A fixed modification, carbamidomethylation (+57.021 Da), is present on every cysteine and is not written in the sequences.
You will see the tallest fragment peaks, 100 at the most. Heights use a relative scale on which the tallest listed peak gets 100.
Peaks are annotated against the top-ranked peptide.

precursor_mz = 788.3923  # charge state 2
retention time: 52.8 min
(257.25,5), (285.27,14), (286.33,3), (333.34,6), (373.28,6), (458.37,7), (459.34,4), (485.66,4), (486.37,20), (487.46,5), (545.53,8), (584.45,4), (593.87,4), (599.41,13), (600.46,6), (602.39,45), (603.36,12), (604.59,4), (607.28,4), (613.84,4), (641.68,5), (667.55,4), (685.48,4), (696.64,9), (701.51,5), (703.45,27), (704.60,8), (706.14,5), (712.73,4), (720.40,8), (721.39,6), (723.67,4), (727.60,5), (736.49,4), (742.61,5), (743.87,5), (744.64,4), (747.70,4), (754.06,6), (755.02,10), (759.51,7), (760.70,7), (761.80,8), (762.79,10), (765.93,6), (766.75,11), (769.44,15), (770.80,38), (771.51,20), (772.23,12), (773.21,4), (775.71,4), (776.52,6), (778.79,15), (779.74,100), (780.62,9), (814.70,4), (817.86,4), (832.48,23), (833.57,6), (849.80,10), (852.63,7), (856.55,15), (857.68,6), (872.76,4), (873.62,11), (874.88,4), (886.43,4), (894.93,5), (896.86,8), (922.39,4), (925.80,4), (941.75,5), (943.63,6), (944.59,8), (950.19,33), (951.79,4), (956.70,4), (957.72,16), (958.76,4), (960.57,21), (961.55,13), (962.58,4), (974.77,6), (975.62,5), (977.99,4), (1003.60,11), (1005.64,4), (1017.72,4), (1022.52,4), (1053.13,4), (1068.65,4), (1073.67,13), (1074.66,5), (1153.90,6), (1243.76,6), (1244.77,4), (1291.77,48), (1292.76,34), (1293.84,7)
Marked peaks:
- y6, 602.39
- y7, 703.45
- y8, 832.48
- y9, 960.57
- y10, 1073.67
- b8, 873.62
- y6-18, 584.45
- y7-18, 685.48
- b4-17, 373.28
- b5-17, 486.37
- b6-17, 599.41
- b8-17, 856.55
- p-18(2+), 779.74
- b5-17 isotope, 487.46
- b6-17 isotope, 600.46
- y6 isotope, 603.36
- y7 isotope, 704.60
- y8 isotope, 833.57
- b8-17 isotope, 857.68
- y9 isotope, 961.55
- y10 isotope, 1074.66
Peptide: QGFGLLQETPGDGTR
Estimated probability: 0.99
Modified residues: none; Theoretical neutral mass: 1574.7689 Da; Precursor error: +0.7 ppm; Explained intensity: 37%; Protein: Inositol hexakisphosphate and diphosphoinositol-pentakisphosphate kinase 1 (Ppip5k1, A2ARP1); Protein positions: 1204-1218; Species: Mus musculus; Observed mass: 1574.770 Da

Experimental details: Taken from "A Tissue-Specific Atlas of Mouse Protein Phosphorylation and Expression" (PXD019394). Species of origin: Mus musculus. Experimental condition: run type: fraction series; material: brain; extract: whole proteome, in-gel tryptic digest; fraction: 3. Protein cleavage by trypsin. Acquisition: CID on LTQ Orbitrap. Fragment m/z values are accurate only to about 0.5.